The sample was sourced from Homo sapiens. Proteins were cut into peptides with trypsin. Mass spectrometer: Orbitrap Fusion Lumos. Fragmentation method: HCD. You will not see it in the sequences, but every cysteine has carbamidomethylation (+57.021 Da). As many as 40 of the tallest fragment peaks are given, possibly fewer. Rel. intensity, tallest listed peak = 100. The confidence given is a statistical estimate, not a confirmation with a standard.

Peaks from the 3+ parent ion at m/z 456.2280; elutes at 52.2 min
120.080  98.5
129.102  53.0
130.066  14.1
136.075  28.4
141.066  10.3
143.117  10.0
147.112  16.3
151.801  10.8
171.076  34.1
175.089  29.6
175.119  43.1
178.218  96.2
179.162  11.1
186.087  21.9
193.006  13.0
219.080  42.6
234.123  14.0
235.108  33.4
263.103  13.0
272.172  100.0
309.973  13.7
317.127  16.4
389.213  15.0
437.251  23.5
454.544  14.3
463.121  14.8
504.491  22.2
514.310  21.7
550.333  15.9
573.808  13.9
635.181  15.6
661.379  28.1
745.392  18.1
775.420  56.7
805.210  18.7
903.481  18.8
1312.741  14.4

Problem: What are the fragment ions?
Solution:
175.119: y1 +R
272.172: y2 +P
514.310: y3 +K(gg)
661.379: y4 +F
775.420: y5 +N
903.481: y6 +Q
317.127: b3 +MAN
175.089: a2
120.080: imm F

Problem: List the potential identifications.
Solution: MANFQNFK(gg)PR
Confidence: high, 99%